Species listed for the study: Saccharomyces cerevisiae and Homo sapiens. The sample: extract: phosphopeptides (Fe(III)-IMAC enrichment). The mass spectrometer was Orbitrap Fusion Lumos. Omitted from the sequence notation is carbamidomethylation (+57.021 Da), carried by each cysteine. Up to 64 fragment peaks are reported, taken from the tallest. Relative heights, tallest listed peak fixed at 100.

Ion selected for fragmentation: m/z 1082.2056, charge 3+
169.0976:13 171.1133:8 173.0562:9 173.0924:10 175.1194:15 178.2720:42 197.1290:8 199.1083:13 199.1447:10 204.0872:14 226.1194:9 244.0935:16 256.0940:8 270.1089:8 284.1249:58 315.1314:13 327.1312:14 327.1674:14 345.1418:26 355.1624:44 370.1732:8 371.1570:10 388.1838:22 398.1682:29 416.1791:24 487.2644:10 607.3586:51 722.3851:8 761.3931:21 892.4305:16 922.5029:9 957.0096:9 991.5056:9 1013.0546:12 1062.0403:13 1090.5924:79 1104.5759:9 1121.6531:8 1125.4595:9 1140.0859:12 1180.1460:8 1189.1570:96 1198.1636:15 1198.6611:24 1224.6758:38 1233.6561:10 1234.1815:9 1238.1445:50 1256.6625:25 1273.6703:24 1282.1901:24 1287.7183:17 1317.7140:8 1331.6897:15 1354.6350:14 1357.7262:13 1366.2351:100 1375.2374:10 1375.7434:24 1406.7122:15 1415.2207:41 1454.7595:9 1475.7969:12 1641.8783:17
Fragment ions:
y(1) +R 175.12
y(5) 607.36
y(6) +D 722.39
y(8) +SL 922.50
y(10) +PA 1090.59
y(12) +PS[Phospho] 1354.64
y(19)^2+ 1062.04
y(21)^2+ +GV 1140.09
y(23)^2+ +PV 1238.14
y(24)^2+ +A 1273.67
y(27)^2+ +PAD 1415.22
b(2) +AT 173.09
b(4) +DG 345.14
b(5) +A 416.18
y(12)-H3PO4 1256.66
y(13)-H3PO4 1357.73
y(14)-H3PO4 1454.76
y(19)-H3PO4^2+ 1013.05
y(23)-H3PO4^2+ 1189.16
y(24)-H3PO4^2+ 1224.68
y(25)-H3PO4^2+ 1282.19
y(26)-H3PO4^2+ 1317.71
y(27)-H3PO4^2+ 1366.24
y(27)-NH3^2+ 1406.71
b(3)-H2O 270.11
b(4)-H2O 327.13
b(5)-H2O 398.17
a(5) 388.18
int AP 169.10
int LG 171.11
int DG 173.06
int PV 197.13
int PT 199.11
int GAP 226.12
int DGA 244.09
int PAD 284.12
int APAD 355.16
Putative peptide: ATDGAPADAPVGVLGRPFPTPS[Phospho]PASLDVYVAR
Estimated probability: 98%
Alternatives: n/a
Molecular formula: C142H223N38O47P
Calculated mass: 3243.5965 Da
Precursor mass error: -0.5 ppm